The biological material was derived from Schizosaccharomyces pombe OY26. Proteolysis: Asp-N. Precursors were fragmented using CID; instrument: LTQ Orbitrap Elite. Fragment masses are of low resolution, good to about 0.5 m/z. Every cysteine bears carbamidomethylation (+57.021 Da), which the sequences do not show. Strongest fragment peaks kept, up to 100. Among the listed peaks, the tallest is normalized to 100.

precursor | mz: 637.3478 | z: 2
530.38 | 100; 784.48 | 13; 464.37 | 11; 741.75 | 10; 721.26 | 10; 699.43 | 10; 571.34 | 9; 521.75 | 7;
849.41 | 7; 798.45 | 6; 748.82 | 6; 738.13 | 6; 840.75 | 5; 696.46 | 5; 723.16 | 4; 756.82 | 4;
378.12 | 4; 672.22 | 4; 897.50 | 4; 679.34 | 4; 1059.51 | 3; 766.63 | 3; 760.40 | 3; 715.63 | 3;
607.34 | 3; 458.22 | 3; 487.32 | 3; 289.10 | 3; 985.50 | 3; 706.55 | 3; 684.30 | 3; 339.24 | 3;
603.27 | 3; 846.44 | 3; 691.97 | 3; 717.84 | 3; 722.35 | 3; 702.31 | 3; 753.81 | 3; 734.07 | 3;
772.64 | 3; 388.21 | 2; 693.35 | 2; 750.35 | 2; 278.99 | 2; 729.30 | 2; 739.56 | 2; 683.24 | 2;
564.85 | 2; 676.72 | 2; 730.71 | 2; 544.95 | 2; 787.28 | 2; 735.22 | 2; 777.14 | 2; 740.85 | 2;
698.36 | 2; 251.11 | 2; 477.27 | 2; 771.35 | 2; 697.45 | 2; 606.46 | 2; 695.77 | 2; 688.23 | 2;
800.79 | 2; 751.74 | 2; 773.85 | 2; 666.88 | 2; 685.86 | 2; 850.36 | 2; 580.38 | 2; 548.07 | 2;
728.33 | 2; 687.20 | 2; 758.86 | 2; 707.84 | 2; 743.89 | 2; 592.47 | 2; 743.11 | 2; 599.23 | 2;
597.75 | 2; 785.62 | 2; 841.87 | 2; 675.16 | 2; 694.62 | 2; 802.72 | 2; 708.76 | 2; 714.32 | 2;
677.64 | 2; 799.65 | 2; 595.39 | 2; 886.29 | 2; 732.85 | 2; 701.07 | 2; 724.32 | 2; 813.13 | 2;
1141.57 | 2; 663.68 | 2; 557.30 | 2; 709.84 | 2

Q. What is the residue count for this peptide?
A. Its length is 11 residues.

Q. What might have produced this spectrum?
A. DVPIQSFVVRN [99%]

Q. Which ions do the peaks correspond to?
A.
y9++ 530.38
y6 721.26
y7 849.41
y9 1059.51
y4 487.32
y2 289.10
b9 985.50
y6 13C 722.35
y3 388.21
b7 787.28
y7 13C 850.36

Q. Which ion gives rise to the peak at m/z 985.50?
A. m/z 985.50 corresponds to b9, i.e. the first 9 residues (DVPIQSFVV), charge 1+.

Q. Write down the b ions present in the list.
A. b7 and b9.

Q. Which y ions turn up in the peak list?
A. y2, y3, y4, y6, y7 and y9.

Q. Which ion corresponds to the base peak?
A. Ion y9++ is the peak at m/z 530.38: the last 9 residues (PIQSFVVRN), charge 2+.